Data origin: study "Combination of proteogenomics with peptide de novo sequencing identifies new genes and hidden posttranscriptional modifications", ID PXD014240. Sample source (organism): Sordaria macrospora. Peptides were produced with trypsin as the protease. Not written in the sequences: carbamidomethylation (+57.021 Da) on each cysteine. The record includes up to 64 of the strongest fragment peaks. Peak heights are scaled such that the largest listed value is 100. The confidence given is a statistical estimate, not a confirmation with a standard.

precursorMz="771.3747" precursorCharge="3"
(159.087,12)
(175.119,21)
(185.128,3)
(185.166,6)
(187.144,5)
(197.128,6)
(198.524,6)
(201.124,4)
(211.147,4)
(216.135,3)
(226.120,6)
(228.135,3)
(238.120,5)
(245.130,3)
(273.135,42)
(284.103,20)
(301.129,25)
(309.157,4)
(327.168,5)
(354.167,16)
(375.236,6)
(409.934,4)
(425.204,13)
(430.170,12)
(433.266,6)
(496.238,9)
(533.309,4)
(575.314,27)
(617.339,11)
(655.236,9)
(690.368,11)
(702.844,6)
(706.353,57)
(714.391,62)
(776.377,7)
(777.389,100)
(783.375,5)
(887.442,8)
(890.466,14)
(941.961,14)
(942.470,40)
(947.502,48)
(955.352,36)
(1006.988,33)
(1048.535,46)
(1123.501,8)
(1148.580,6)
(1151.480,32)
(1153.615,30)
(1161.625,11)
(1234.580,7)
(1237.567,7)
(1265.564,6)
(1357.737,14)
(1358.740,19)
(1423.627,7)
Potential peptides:
* NWEGFSPDPVLTGIAMAETVR with a sodium ion in place of a proton (+21.982 Da) (unlocalised) 0.90
From protein: Beta-glucosidase cel3A (SMACR_04515, A0A8S8ZR20); Taxon: Sordaria macrospora; Neutral mass: 2311.102 Da
Explained peaks: 175.119 -> y1 | 375.236 -> y3 | 575.314 -> y5 | 706.353 -> y6 | 777.389 -> y7 | 890.466 -> y8 | 947.502 -> y9 | 1048.535 -> y10 | 1161.625 -> y11 | 1357.737 -> y13 | 941.961 -> y18++ | 301.129 -> b2 | 430.170 -> b3 | 955.352 -> b8 | 1151.480 -> b10 | 284.103 -> b2-NH3 | 273.135 -> a2 | 185.128 -> int IA | 197.128 -> int PV | 201.124 -> int TV | 1358.740 -> y13 13C